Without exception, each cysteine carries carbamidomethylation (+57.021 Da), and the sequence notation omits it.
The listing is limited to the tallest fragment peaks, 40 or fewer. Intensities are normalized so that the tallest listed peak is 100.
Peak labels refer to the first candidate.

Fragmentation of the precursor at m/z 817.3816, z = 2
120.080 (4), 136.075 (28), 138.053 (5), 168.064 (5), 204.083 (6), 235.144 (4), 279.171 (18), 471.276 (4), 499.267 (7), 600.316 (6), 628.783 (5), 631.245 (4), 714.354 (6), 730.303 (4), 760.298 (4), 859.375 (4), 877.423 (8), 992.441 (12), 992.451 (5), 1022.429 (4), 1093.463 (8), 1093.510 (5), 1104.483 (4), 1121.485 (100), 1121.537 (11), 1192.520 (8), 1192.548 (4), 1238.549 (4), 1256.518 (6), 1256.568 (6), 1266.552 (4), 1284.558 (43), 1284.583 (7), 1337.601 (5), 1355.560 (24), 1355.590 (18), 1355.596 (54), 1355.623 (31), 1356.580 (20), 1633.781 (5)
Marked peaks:
y2+ +IF 279.171
b4+ 499.267
b5+ +T 600.316
b6+ +N 714.354
b7+ +Y 877.423
b8+ +D 992.451
b9+ +E 1121.485
b10+ +Y 1284.558
b11+ +A 1355.590
b9-NH3+ 1104.483
b10-H2O+ 1266.552
b11-H2O+ 1337.601
a2+ 235.144
a4+ 471.276
a10+ 1256.568
immonium F 120.080
immonium Y 136.075
Best hit: YVVHTNYDEYAIF - 0.99
PTMs: none
Mass error: +1.6 ppm
Intensity explained: 53%
Taxon: Homo sapiens
Precursor neutral mass: 1632.749 Da
Residues the ladder does not order: Y1-H4, I12-F13

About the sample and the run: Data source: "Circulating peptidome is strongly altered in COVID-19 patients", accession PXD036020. The sample analysed here came from Homo sapiens. Experimental condition: material: citrate plasma; extract: peptides (anion exchange enrichment, C18 SPE); clinical group: SARS-CoV-2 negative control. The workflow contained no protease digestion step. Instrument = Q Exactive Plus.